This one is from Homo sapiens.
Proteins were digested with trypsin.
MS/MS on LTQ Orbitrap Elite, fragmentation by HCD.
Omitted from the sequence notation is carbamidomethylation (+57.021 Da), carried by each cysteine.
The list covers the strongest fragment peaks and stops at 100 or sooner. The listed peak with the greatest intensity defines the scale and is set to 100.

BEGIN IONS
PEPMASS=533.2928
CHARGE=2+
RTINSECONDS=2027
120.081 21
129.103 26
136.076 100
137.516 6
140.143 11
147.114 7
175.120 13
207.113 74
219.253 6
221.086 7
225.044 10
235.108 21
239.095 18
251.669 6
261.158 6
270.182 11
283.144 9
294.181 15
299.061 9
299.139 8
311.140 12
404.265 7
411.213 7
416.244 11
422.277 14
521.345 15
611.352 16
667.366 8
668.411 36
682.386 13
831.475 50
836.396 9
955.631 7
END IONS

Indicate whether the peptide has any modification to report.
No, none to report.

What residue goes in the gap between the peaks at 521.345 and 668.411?
The distance between the peaks is 147.066, which fits the residue mass of phenylalanine (F), 147.068.

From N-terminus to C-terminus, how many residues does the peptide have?
It has 8 residues.

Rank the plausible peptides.
- AYYFVKFK (firm, 99%)

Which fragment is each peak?
120.081 -> immonium F; 129.103 -> y1-H2O; 136.076 -> immonium Y; 147.114 -> y1; 207.113 -> a2; 235.108 -> b2; 283.144 -> int YF-CO; 294.181 -> y2; 311.140 -> int YF; 404.265 -> y3-H2O; 416.244 -> y6^2; 422.277 -> y3; 521.345 -> y4; 668.411 -> y5; 831.475 -> y6

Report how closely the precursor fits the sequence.
Compared with the calculated m/z (533.2920), the error amounts to +1.4 ppm.

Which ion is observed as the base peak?
Ion: immonium Y. m/z: 136.076. Corresponds to the immonium ion of tyrosine.

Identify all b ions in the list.
b2.